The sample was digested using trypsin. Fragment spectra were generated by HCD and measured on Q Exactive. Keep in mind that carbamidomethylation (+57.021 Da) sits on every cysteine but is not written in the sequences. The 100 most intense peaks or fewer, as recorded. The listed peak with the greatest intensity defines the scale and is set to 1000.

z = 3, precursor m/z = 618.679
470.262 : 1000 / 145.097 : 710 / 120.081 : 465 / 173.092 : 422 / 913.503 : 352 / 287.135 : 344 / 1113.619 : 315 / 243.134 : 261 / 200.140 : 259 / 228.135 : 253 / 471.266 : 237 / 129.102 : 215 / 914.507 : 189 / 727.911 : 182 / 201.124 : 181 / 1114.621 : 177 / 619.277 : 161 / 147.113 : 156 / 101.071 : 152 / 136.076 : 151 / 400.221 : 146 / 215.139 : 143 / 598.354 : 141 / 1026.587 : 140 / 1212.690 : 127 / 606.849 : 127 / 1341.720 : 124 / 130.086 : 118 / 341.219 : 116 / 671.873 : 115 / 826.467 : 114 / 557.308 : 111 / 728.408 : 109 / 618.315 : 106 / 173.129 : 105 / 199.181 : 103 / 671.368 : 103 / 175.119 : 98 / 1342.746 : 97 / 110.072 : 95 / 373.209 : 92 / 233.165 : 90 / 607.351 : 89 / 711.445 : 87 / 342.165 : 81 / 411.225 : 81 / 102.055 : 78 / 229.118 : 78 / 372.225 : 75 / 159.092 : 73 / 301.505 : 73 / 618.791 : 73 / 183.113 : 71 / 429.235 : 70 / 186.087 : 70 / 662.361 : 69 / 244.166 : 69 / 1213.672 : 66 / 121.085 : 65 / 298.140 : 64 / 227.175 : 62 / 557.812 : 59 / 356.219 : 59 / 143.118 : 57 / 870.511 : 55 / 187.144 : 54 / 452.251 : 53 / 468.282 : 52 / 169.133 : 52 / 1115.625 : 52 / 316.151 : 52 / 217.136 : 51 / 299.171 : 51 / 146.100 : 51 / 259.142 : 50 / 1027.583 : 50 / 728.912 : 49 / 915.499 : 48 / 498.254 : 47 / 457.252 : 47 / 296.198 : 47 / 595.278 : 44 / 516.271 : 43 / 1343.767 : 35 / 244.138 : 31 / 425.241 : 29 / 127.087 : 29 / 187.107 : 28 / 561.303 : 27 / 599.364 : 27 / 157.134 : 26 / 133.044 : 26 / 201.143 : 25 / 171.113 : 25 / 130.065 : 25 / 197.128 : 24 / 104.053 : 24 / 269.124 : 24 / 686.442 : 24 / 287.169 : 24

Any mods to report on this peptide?
No modifications to list.

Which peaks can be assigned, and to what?
y1: 147.113
y3: 373.209
y3++: 187.107
y4: 470.262
y5: 598.354
y6: 711.445
y6++: 356.219
y7: 826.467
y8: 913.503
y8++: 457.252
y9: 1026.587
y10: 1113.619
y10++: 557.308
y11: 1212.690
y11++: 606.849
y12: 1341.720
y12++: 671.368
y13++: 727.911
b2: 173.092
b3: 287.135
b4: 400.221
y1-H2O: 129.102
y1-NH3: 130.086
y4-H2O: 452.251
y12-H2O++: 662.361
b3-H2O: 269.124
a2: 145.097
a3: 259.142
a4: 372.225
internal SL-CO: 173.129
internal SL-H2O: 183.113
internal AN: 186.087
internal LI-CO: 199.181
internal NL-CO: 200.140
internal SL: 201.124
internal IE-CO: 215.139
internal LI: 227.175
internal NL: 228.135
internal EV: 229.118
internal IE: 243.134
internal EVS-H2O: 298.140
internal ANL: 299.171
internal EVS: 316.151
internal NLI: 341.219
internal IEVS: 429.235
immonium E: 102.055
a2 M+1: 146.100
internal NL-CO M+1: 201.143
internal IE M+1: 244.138
y4 M+1: 471.266
y10++ M+1: 557.812
y11++ M+1: 607.351
y12++ M+1: 671.873
y13++ M+1: 728.408
y13++ M+2: 728.912
y8 M+1: 914.507
y9 M+1: 1027.583
y10 M+1: 1114.621
y10 M+2: 1115.625

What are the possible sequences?
1. TANLIEVSLSDLKPPEK - confident, 99%

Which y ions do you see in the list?
y1, y3, y4, y5, y6, y7, y8, y9, y10, y11, y12 and y13.

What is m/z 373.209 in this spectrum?
The peak at m/z 373.209 is assigned to y3, which represents the last 3 residues (PEK), charge 1+.

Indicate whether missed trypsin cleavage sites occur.
Zero missed sites.

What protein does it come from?
Calmodulin regulated spectrin associated protein family member 2 (CAMSAP2, A0A8V0YD43, Gallus gallus), residues 1121 to 1137.